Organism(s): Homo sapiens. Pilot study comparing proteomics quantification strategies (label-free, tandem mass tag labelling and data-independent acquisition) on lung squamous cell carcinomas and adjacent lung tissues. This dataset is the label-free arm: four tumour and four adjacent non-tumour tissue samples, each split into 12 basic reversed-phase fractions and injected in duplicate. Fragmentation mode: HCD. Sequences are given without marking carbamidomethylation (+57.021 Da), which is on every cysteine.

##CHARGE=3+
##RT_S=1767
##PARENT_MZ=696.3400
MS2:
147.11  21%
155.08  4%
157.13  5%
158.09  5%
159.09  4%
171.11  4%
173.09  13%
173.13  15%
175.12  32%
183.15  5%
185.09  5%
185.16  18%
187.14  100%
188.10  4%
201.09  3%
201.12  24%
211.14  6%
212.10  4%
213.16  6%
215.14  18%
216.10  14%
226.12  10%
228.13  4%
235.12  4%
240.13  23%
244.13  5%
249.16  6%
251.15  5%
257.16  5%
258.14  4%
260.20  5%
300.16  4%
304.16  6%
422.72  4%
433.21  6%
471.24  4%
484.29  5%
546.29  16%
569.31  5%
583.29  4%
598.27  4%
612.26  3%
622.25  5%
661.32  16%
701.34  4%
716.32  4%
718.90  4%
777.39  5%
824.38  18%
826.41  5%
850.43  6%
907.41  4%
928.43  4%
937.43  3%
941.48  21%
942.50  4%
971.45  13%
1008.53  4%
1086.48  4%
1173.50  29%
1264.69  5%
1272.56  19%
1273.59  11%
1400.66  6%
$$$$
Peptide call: TINTEQKVSDFYDIEER
Match confidence: fairly high
Lower-ranked matches: none close
Calculated monoisotopic mass: 2085.9855 Da
Precursor mass error: +6.1 ppm
Share of listed intensity explained: 51%
Bonds covered: 12 of 16
Protein: Myosin light chain kinase, smooth muscle (MYLK, Q15746)
Neutral mass: 2085.998 Da
Stretches of unproven order: T1-I2, N3-Q6
Marked peaks: 175.12 -> y1 | 304.16 -> y2 | 433.21 -> y3 | 546.29 -> y4 | 661.32 -> y5 | 824.38 -> y6 | 971.45 -> y7 | 1086.48 -> y8 | 1173.50 -> y9 | 1272.56 -> y10 | 1400.66 -> y11 | 215.14 -> b2 | 158.09 -> y1-NH3 | 928.43 -> y15-NH3++ | 187.14 -> a2 | 188.10 -> int(NT-CO) | 216.10 -> int(NT) | 228.13 -> int(IN) | 257.16 -> int(QK)